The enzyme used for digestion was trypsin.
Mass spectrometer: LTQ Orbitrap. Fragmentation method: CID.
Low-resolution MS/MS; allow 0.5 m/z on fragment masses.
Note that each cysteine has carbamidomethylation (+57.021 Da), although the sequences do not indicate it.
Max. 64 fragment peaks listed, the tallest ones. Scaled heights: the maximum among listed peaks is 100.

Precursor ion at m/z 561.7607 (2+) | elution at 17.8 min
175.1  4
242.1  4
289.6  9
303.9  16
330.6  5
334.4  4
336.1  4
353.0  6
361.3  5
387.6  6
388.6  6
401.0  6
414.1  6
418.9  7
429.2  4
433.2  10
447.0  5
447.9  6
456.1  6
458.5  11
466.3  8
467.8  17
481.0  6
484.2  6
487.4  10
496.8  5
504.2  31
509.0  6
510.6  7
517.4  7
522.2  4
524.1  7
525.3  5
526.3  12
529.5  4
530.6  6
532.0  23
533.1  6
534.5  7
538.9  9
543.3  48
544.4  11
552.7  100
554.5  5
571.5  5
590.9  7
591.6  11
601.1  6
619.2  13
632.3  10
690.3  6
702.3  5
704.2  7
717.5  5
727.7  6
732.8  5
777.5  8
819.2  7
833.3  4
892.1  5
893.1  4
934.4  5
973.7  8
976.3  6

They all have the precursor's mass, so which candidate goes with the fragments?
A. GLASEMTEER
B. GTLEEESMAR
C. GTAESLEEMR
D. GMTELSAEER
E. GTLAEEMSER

Answer: D

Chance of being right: 99%
Annotated peaks:
y1	175.1
y2	303.9
b4-H2O	401.0
b4	418.9
y3	433.2
y8-H2O++	458.5
y8++	467.8
y4	504.2
b5	532.0
p-H2O++	552.7
b6-H2O	601.1
b6	619.2
b7	690.3
y6	704.2
b8	819.2
y7	833.3
y8	934.4